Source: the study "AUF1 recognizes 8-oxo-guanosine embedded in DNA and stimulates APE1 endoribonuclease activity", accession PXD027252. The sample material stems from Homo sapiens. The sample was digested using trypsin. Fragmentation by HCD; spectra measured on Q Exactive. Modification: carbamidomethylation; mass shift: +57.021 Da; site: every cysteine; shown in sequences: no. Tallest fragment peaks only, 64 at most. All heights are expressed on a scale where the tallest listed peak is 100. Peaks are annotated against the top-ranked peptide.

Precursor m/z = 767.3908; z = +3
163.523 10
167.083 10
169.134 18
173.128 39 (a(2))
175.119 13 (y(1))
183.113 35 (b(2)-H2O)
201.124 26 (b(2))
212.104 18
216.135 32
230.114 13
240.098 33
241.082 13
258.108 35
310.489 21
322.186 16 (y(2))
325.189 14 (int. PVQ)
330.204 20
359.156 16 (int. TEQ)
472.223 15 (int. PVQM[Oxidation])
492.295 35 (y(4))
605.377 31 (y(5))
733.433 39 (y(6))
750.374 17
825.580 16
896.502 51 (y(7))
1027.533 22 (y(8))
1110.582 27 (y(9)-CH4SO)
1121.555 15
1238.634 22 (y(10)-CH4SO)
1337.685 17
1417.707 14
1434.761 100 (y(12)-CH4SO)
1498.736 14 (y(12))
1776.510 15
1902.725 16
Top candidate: VTEQESKPVQM[Oxidation]MYQIGLFR (probable)
PTMs: oxidation on M11
Error: +7.2 ppm
Share of listed intensity explained: 61%
Protein's organism: Gallus gallus
Neutral mass: 2299.151 Da
Order not fixed by the main ion series: V1-T2, E3-K7, P8-M11, G16-L17